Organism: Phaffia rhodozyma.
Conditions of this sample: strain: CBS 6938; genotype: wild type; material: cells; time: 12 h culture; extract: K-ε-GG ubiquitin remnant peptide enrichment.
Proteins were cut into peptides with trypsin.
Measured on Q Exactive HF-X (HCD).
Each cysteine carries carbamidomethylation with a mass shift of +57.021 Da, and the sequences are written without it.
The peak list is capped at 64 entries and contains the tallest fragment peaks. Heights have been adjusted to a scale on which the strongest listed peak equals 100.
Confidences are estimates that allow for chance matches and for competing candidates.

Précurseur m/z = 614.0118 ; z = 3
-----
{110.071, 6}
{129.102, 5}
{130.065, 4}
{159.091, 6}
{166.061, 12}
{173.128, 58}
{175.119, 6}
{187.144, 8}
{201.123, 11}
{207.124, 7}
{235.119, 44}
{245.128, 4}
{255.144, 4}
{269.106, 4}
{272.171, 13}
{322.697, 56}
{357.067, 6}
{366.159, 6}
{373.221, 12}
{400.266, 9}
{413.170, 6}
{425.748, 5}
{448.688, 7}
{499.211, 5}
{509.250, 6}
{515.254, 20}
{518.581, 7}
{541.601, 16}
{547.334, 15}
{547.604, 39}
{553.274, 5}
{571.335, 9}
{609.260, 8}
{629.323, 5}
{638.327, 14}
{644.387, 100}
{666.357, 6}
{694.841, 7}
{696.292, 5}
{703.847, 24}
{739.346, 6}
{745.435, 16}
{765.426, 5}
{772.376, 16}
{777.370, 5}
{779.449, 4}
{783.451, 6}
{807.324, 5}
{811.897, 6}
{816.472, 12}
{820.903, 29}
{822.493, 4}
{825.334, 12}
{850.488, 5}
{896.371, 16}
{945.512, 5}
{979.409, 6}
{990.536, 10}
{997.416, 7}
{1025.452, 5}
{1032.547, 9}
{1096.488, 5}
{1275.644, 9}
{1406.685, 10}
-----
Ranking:
#1 RLPGIQNAPQVLYTNR (probable, 90%)
Modifications: none
Elemental formula: C81H134N26O23
Mass error: +1.1 ppm
Bond coverage: 6 of 15
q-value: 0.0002
Protein: Arp2/3 complex 34 kDa subunit (A0A0F7SPX9)
Observed mass: 1839.014 Da
Assigned peaks:
y1 175.119
b8 2+ 425.748
y4 553.274
y5 666.357
y6 765.426
b7 779.449
a8 822.493
b8 850.488
y8 990.536
Another precursor seems to contribute: SIPHMGWSEATPFKPR, charge 3, m/z 614.31; its peaks: b2 201.123, y2 272.171, y3 400.266, y4 547.334, y5 644.387, y6 745.435, y7 816.472, y8 945.512, b9 1025.452, y9 1032.547, b10 1096.488, y11 1275.644, y12 1406.685